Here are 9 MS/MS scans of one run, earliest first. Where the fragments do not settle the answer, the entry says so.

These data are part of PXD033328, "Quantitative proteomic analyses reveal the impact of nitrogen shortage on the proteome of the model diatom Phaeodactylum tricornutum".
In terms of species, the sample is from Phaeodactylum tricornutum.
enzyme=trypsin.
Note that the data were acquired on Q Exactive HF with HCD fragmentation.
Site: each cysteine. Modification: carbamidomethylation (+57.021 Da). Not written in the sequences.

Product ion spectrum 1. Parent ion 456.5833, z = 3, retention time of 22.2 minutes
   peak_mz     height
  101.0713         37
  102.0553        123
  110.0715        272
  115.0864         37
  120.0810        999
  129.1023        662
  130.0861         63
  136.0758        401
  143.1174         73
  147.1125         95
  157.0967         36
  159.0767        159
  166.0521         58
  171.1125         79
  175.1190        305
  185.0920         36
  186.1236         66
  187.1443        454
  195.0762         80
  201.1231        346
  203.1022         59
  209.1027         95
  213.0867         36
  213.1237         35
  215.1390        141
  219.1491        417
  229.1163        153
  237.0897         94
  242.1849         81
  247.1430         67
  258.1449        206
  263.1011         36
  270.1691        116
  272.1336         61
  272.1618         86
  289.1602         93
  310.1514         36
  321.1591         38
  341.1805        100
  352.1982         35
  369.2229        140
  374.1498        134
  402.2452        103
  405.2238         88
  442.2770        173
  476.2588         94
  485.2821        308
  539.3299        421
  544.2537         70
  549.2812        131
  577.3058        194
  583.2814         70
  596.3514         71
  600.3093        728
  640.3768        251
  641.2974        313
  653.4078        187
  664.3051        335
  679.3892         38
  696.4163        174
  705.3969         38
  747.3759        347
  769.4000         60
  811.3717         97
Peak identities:
m/z 166.0521: y1+
m/z 237.0897: y2+
m/z 374.1498: y3+
m/z 544.2537: y5+
m/z 641.2974: y6+
m/z 321.1591: y6++
m/z 769.4000: y7+
m/z 229.1163: b2+
m/z 310.1514: y3-CH4SO+
m/z 577.3058: y6-CH4SO+
m/z 705.3969: y7-CH4SO+
m/z 201.1231: a2+
m/z 102.0553: imm. E
m/z 110.0715: imm. H
Hits:
#1 VETGVIKPGIHAM[Oxidation] - 80%

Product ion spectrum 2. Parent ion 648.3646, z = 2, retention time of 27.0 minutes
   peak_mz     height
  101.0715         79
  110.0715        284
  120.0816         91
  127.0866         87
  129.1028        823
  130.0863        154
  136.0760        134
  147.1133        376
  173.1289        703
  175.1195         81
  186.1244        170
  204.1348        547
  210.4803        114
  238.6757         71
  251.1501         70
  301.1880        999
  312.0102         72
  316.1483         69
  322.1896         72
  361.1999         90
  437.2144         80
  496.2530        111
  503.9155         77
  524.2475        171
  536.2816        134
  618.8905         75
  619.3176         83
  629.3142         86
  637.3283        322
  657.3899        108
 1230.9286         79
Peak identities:
m/z 147.1133: y1+
m/z 204.1348: y2+
m/z 301.1880: y3+
m/z 657.3899: y7+
m/z 316.1483: b3+
m/z 524.2475: b5+
m/z 637.3283: b6+
m/z 129.1028: y1-H2O+
m/z 130.0863: y1-NH3+
m/z 186.1244: y2-H2O+
m/z 619.3176: b6-H2O+
m/z 173.1289: a2+
m/z 496.2530: a5+
m/z 251.1501: HL internal
m/z 322.1896: AHL internal
m/z 437.2144: DAHL internal
m/z 110.0715: imm. H
Hits:
#1 TVDAHLVVGTPGK with an M+2 precursor - 99%

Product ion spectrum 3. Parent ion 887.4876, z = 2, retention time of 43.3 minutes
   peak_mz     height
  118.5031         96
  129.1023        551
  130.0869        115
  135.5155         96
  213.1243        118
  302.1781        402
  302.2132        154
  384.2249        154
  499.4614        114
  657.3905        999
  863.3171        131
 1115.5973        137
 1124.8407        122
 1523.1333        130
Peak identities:
m/z 657.3905: y7+
m/z 1115.5973: b11+
m/z 129.1023: y1-H2O+
m/z 130.0869: y1-NH3+
Hits:
#1 KVAEGVDAM[Oxidation]VVPGSGLVK with an M+2 precursor - 60%

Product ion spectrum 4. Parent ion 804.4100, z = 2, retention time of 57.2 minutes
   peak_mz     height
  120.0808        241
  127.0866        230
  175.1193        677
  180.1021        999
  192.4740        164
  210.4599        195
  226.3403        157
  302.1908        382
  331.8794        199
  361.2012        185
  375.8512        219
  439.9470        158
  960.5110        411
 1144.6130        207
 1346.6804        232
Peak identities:
m/z 175.1193: y1+
m/z 960.5110: y9+
m/z 1144.6130: y11+
m/z 1346.6804: y13+
Hits:
#1 IM[Oxidation]DSALVTAAQLSDR with an M+1 precursor - 85%

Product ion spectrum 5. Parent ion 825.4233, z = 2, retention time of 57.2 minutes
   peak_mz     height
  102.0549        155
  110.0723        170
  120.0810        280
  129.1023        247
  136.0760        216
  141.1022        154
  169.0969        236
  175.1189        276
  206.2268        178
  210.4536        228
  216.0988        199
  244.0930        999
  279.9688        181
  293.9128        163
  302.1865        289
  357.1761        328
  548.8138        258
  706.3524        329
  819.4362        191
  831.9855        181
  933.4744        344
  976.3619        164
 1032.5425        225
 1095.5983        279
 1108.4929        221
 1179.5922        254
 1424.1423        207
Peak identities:
m/z 175.1189: y1+
m/z 706.3524: y8+
m/z 819.4362: y9+
m/z 933.4744: y10+
m/z 1032.5425: y11+
m/z 1179.5922: y12+
m/z 244.0930: b2+
m/z 357.1761: b3+
m/z 216.0988: a2+
m/z 102.0549: imm. E
Hits:
#1 NEILM[Oxidation]VNIGSTATGGR with an M+1 precursor - 99%

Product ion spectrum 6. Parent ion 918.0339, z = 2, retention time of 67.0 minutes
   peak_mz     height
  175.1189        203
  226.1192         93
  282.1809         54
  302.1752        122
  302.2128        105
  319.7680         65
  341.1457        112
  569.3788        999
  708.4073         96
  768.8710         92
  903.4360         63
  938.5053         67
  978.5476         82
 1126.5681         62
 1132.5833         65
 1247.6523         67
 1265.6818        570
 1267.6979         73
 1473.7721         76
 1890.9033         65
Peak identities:
m/z 175.1189: y1+
m/z 569.3788: y5+
m/z 938.5053: b9+
m/z 1265.6818: b12+
m/z 708.4073: b7-H2O+
m/z 1247.6523: b12-H2O+
m/z 282.1809: PAL internal
Hits:
#1 VIAATNRPDVLDPALLR with an M+1 precursor - 60%

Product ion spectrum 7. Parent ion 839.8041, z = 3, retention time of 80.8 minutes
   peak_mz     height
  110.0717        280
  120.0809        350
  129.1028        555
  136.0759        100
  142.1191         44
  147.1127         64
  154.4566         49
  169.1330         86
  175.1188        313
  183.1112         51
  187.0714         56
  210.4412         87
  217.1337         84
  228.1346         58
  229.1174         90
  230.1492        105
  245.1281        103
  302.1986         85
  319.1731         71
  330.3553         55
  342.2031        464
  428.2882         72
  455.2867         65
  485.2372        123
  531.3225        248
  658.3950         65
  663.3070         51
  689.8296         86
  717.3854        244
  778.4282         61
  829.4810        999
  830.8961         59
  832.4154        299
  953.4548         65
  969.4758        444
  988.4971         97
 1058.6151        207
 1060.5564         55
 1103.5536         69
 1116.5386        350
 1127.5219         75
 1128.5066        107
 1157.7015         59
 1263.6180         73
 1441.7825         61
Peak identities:
m/z 175.1188: y1+
m/z 829.4810: y7+
m/z 1058.6151: y9+
m/z 1157.7015: y10+
m/z 778.4282: y14++
m/z 229.1174: b2+
m/z 342.2031: b3+
m/z 455.2867: b4+
m/z 1060.5564: b10-NH3+
m/z 1441.7825: b14-H2O+
m/z 110.0717: imm. H
Hits:
#1 IDILVHSLAN[Deamidated]GPEVTKPLLETTR - 90%

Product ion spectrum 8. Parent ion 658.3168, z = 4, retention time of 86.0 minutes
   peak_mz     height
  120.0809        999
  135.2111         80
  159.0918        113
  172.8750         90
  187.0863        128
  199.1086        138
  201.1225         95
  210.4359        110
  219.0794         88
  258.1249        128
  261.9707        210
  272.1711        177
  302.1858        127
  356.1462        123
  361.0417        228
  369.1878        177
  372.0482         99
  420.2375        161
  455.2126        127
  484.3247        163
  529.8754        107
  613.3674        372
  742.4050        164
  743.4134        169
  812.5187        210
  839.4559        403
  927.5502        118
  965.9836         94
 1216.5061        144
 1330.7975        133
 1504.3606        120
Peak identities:
m/z 272.1711: y2+
m/z 484.3247: y4+
m/z 613.3674: y5+
m/z 742.4050: y6+
m/z 839.4559: y7+
m/z 420.2375: y7++
m/z 258.1249: b2+
m/z 219.0794: M[Oxidation]A internal
m/z 356.1462: PEE internal
m/z 455.2126: PEEV internal
m/z 120.0809: imm. F
m/z 159.0918: imm. W
m/z 743.4134: y6+ iso1
Hits:
#1 AWM[Oxidation]AAQDQPHENFVFPEEVLPR with an M+3 precursor - 90%

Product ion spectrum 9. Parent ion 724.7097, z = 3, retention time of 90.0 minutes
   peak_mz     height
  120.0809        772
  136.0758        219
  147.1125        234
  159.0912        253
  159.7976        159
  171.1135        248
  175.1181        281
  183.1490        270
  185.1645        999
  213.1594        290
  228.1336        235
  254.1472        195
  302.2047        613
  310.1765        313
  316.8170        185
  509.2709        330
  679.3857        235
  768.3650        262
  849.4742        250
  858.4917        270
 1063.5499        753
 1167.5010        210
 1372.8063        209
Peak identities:
m/z 147.1125: y1+
m/z 310.1765: y2+
m/z 509.2709: y5+
m/z 849.4742: y9+
m/z 213.1594: b2+
m/z 185.1645: a2+
m/z 171.1135: GL internal
m/z 228.1336: AVG internal
m/z 120.0809: imm. F
m/z 136.0758: imm. Y
Hits:
#1 VIDTPITEM[Oxidation]GFTGLAVGAAYK with an M+2 precursor - 90%